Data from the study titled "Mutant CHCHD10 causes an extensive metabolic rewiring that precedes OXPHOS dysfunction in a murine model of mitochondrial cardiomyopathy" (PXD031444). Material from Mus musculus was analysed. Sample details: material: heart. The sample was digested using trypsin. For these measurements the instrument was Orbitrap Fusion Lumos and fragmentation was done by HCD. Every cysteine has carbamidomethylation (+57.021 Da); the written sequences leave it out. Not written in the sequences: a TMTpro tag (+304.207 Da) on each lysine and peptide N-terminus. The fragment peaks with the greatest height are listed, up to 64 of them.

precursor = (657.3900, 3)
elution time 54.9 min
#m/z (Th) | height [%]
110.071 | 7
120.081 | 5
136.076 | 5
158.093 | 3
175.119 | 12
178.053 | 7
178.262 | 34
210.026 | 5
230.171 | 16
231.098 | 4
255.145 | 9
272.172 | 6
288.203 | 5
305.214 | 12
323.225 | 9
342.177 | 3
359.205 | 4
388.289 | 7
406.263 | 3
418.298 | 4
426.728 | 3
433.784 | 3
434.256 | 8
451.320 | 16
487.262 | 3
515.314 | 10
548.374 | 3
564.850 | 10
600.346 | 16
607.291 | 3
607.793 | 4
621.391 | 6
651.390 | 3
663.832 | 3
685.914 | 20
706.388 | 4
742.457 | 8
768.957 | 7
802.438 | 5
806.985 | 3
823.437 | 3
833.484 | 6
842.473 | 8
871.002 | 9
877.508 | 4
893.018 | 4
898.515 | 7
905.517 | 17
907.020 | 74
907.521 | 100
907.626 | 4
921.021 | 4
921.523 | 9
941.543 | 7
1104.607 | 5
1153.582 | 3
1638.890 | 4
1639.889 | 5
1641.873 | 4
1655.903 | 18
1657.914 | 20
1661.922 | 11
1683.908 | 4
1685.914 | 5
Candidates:
1. EKYVLELQSPR (prob. 99%)
Theoretical neutral mass: 1969.1494 Da | Bond coverage: 10 of 10 | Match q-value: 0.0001 | From protein: Isoform 2 of PDZ and LIM domain protein 7 (Pdlim7, Q3TJD7-2) | Residues: 158-168 | Taxon: Mus musculus
Peak assignments:
b6^2	685.914
y5	600.346
tag ion	305.214
y1	175.119
b3^2	515.314
b4^2	564.850
y2-17	255.145
y7	842.473
b7^2	742.457
b1	434.256
y8	941.543
y10^2	768.957
b5^2	621.391
y2	272.172
y9	1104.607
imm. Y	136.076
y3	359.205
a1	406.263
precursor-18^3	651.390
y1-17	158.093
y4	487.262
y3-17	342.177
b2^2	433.784